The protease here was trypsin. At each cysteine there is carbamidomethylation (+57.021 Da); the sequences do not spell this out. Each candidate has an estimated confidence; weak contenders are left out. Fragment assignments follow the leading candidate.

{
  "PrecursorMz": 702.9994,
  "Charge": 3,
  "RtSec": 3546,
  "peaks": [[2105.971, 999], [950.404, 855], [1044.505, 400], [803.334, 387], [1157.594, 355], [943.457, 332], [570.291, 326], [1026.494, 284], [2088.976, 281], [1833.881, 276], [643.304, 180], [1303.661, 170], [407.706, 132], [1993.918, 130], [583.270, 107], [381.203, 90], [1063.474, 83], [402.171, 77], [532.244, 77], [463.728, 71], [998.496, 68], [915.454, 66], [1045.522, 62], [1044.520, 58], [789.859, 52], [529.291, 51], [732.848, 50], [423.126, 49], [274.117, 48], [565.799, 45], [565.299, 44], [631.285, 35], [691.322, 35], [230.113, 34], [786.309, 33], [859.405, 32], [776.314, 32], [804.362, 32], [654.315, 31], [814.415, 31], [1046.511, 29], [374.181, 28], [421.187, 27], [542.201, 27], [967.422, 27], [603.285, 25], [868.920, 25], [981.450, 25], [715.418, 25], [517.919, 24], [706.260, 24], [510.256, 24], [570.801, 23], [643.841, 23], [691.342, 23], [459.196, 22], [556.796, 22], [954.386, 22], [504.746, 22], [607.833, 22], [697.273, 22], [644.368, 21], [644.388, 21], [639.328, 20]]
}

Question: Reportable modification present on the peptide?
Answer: No, none.

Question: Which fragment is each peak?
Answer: y5+ (643.30), y6+ (803.33), y6++ (402.17), y7+ (950.40), y8+ (1063.47), y8++ (532.24), y13++ (789.86), y15+ (1833.88), y16+ (1993.92), b2+ (274.12), b4+ (529.29), b7+ (814.42), b7++ (407.71), b8+ (943.46), b9+ (1044.52), b10+ (1157.59), b12++ (732.85), y6-NH3+ (786.31), y14-NH3++ (859.41), b8-NH3++ (463.73), b9-H2O+ (1026.49), b10-H2O++ (570.29), b10-NH3++ (570.80), b11-H2O++ (643.84), int LFC (421.19), b9+ 13C (1045.52)

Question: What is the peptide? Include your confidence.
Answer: LCVRPTSETLFCDFYAK - confident, 99%

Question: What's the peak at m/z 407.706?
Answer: The peak at m/z 407.706 is assigned to b7++, which represents the first 7 residues (LCVRPTS), charge 2+.

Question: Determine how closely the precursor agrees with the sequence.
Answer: The calculated m/z equals 703.0044; accordingly, the error equals -7.1 ppm.